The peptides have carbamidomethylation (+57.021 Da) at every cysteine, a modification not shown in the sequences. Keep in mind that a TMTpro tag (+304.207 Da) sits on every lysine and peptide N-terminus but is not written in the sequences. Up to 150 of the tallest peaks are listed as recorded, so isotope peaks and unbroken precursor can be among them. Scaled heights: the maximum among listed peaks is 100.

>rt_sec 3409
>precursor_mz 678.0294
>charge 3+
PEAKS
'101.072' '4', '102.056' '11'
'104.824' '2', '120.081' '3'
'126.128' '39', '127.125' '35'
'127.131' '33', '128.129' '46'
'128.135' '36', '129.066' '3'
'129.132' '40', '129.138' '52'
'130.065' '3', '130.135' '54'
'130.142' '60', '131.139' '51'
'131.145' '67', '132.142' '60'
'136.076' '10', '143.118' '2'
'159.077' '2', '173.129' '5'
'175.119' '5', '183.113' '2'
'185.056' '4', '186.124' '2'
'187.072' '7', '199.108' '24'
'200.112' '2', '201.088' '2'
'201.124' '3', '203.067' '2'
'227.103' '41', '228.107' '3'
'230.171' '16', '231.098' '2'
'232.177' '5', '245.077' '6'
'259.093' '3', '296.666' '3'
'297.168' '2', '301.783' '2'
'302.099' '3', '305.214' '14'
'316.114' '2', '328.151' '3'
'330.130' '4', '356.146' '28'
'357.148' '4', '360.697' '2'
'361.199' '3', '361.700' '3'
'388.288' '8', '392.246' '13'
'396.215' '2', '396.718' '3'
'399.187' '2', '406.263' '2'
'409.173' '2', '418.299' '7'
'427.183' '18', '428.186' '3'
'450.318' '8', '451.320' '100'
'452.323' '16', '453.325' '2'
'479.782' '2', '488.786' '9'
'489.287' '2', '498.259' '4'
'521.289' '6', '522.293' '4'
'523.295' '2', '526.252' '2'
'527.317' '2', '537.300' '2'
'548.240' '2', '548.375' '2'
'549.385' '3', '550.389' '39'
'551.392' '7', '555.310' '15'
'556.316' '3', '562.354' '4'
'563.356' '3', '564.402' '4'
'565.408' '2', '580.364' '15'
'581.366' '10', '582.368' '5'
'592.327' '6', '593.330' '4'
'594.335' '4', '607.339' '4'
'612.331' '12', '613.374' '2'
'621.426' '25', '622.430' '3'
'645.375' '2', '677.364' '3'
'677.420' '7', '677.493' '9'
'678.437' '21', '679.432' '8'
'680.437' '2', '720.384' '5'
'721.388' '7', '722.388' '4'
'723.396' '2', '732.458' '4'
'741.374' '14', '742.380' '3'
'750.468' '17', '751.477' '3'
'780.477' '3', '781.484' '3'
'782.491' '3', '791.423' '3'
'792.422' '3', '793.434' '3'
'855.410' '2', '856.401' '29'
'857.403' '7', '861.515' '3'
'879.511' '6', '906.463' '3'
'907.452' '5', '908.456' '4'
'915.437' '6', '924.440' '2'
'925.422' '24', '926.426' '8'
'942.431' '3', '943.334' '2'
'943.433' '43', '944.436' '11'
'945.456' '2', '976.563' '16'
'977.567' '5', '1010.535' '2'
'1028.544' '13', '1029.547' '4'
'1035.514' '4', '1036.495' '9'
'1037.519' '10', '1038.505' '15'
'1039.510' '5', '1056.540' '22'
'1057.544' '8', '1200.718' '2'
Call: SYGEDSLPEEAVK, probability 0.99
PTMs: only the fixed ones
Elemental formula: C77[13C]14H144N16[15N]4O31
Calculated mass: 2031.0657 Da
Mass error: +0.3 ppm
Intensity explained: 77%
Precursor neutral mass: 2031.066 Da
Labelled peaks:
102.06: immonium E
126.13: reporter ion
127.13: reporter ion
127.13: reporter ion
128.13: reporter ion
128.14: reporter ion
129.13: reporter ion
129.14: reporter ion
130.14: reporter ion
130.14: reporter ion
131.14: reporter ion
131.15: reporter ion
132.14: reporter ion
136.08: immonium Y
159.08: internal GE-CO
173.13: internal SL-CO
183.11: internal SL-H2O
185.06: internal DS-H2O
187.07: internal GE
199.11: internal PE-CO
200.11: internal PE-CO isotope
201.09: internal EA
201.12: internal SL
203.07: internal DS
227.10: internal PE
228.11: internal PE isotope
231.10: internal EE-CO
245.08: internal ED
259.09: internal EE
302.10: internal GED
305.21: whole tag
330.13: internal EEA
356.15: internal PEE
357.15: internal PEE isotope
392.25: b1+
427.18: internal PEEA
428.19: internal PEEA isotope
451.32: y1+
452.32: y1+ isotope
453.33: y1+ 2nd isotope
479.78: y6-H2O++
488.79: y6++
489.29: y6++ isotope
526.25: internal PEEAV
527.32: a2+
537.30: b2-H2O+
550.39: y2+
551.39: y2+ isotope
555.31: b2+
556.32: b2+ isotope
612.33: b3+
621.43: y3+
622.43: y3+ isotope
732.46: y4-H2O+
741.37: b4+
742.38: b4+ isotope
750.47: y4+
751.48: y4+ isotope
856.40: b5+
857.40: b5+ isotope
879.51: y5+
915.44: a6+
925.42: b6-H2O+
926.43: b6-H2O+ isotope
943.43: b6+
944.44: b6+ isotope
976.56: y6+
977.57: y6+ isotope
1038.51: b7-H2O+
1039.51: b7-H2O+ isotope

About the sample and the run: Organism: Arabidopsis thaliana. The study asks how autophagy contributes to acquired thermotolerance in Arabidopsis lacking the HSP70 co-chaperone FES1a. atg7 and atg7 fes1a seedlings were heat-acclimated, exposed to lethal heat stress and allowed to recover for 24 h, with unstressed seedlings as controls, in three biological replicates. Proteomes were compared by TMT quantitative proteomics. The sample: material: seedlings; medium: MS solid medium. Enzyme used for proteolysis: trypsin. Mass spectrometer: Q Exactive HF. Fragmentation method: HCD.